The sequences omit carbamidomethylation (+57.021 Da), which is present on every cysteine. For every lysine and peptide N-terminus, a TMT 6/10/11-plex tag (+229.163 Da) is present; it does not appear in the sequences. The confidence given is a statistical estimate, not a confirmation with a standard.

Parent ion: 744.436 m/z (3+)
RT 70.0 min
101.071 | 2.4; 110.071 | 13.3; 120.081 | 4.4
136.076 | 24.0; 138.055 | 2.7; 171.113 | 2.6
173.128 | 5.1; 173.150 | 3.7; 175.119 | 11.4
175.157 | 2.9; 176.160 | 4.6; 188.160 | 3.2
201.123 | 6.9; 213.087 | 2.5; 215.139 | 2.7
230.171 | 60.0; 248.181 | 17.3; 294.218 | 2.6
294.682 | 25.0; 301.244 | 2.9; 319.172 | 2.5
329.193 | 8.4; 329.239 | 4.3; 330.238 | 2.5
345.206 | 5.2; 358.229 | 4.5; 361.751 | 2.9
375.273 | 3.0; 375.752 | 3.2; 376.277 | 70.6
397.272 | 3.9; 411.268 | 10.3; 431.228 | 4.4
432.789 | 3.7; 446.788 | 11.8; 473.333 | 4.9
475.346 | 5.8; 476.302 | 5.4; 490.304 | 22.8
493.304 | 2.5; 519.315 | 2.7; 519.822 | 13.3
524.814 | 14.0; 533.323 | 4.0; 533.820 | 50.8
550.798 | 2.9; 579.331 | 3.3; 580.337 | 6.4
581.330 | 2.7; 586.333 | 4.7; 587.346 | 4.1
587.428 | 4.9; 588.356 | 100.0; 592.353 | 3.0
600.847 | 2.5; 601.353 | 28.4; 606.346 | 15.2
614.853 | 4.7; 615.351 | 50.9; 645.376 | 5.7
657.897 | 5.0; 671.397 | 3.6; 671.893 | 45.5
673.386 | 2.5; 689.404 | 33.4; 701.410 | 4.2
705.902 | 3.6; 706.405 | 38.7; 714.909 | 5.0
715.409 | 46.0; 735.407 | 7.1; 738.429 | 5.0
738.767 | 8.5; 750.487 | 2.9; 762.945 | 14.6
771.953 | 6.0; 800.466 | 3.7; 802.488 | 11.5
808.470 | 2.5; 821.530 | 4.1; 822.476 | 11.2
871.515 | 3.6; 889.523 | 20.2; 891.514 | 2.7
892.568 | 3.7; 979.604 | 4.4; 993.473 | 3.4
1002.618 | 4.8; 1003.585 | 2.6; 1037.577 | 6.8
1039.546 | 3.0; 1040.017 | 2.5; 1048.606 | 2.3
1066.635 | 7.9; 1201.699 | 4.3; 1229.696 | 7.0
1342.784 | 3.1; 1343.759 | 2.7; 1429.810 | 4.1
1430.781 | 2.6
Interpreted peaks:
| m/z | ion |
|---|---|
| 376.28 | y1 |
| 588.36 | y3 |
| 294.68 | y3^2 |
| 689.40 | y4 |
| 345.21 | y4^2 |
| 802.49 | y5 |
| 889.52 | y6 |
| 587.43 | b1 |
| 294.22 | b1^2 |
| 750.49 | b2 |
| 375.75 | b2^2 |
| 821.53 | b3 |
| 411.27 | b3^2 |
| 892.57 | b4 |
| 446.79 | b4^2 |
| 979.60 | b5 |
| 490.30 | b5^2 |
| 1066.64 | b6 |
| 533.82 | b6^2 |
| 1229.70 | b7 |
| 615.35 | b7^2 |
| 1342.78 | b8 |
| 671.89 | b8^2 |
| 1429.81 | b9 |
| 715.41 | b9^2 |
| 771.95 | b10^2 |
| 822.48 | b11^2 |
| 671.40 | y4-H2O |
| 871.52 | y6-H2O |
| 524.81 | b6-H2O^2 |
| 606.35 | b7-H2O^2 |
| 706.41 | b9-H2O^2 |
| 762.95 | b10-H2O^2 |
| 1201.70 | a7 |
| 738.43 | prec-H2O^3 |
| 738.77 | prec-NH3^3 |
| 173.13 | internal-LS-CO |
| 201.12 | internal-LS |
| 213.09 | internal-PD |
| 215.14 | internal-LT |
| 136.08 | imm. Y |
| 230.17 | cleaved tag |
What it could be:
1. KYAASSYLSLTPDK	0.99
Formula: C94[13C]12H170N19[15N]3O29 | Calculated monoisotopic mass: 2230.2818 Da | Matched intensity: 73% | Bond coverage: 12 of 13 | Termini: one end was not made by the enzyme

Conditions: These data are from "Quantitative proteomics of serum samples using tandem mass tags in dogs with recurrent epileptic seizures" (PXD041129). Species of origin: Canis lupus. The proteins were cleaved with trypsin. The experiment used Q Exactive as its mass spectrometer.